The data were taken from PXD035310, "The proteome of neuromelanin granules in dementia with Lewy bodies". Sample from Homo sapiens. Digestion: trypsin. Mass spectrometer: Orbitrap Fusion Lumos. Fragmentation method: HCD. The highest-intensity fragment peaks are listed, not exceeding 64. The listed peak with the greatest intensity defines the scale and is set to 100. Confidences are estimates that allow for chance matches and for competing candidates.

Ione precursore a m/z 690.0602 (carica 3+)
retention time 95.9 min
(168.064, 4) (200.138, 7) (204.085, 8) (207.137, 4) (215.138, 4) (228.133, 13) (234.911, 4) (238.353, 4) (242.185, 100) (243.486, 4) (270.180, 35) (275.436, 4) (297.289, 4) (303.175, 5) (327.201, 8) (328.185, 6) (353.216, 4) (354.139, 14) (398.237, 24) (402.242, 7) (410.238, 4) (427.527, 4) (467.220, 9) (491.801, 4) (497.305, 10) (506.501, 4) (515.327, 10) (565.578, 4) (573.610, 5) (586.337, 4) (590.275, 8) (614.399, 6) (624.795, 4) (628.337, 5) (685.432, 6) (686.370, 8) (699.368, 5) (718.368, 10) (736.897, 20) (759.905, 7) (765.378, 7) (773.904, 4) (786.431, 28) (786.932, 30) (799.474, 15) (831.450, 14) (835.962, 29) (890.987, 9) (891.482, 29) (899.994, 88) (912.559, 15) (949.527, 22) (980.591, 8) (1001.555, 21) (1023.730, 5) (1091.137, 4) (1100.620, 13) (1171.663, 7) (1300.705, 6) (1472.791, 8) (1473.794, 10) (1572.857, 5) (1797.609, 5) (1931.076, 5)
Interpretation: (+57.02)-IVQVVTAEAVAVLKGEQEK, favoured
Peaks accounted for:
(168.064, 4)(?) (200.138, 7)(int(VQ-CO)) (204.085, 8)(?) (207.137, 4)(?) (215.138, 4)(?) (228.133, 13)(int(VQ)) (234.911, 4)(?) (238.353, 4)(?) (242.185, 100)(a2) (243.486, 4)(?) (270.180, 35)(b2) (275.436, 4)(?) (297.289, 4)(?) (303.175, 5)(?) (327.201, 8)(int(VQV)) (328.185, 6)(?) (353.216, 4)(?) (354.139, 14)(?) (398.237, 24)(b3) (402.242, 7)(?) (410.238, 4)(?) (427.527, 4)(?) (467.220, 9)(?) (491.801, 4)(?) (497.305, 10)(b4) (506.501, 4)(?) (515.327, 10)(?) (565.578, 4)(?) (573.610, 5)(?) (586.337, 4)(y11(2+)) (590.275, 8)(y5) (614.399, 6)(?) (624.795, 4)(?) (628.337, 5)(?) (685.432, 6)(?) (686.370, 8)(y13(2+)) (699.368, 5)(?) (718.368, 10)(y6) (736.897, 20)(y14(2+)) (759.905, 7)(?) (765.378, 7)(?) (773.904, 4)(?) (786.431, 28)(y15(2+)) (786.932, 30)(y15(2+) iso1) (799.474, 15)(?) (831.450, 14)(y7) (835.962, 29)(y16(2+)) (890.987, 9)(y17-H2O(2+)) (891.482, 29)(y17-NH3(2+)) (899.994, 88)(y17(2+)) (912.559, 15)(?) (949.527, 22)(y18(2+)) (980.591, 8)(?) (1001.555, 21)(y9) (1023.730, 5)(?) (1091.137, 4)(?) (1100.620, 13)(y10) (1171.663, 7)(y11) (1300.705, 6)(y12) (1472.791, 8)(y14) (1473.794, 10)(y14 iso1) (1572.857, 5)(?) (1797.609, 5)(?) (1931.076, 5)(?)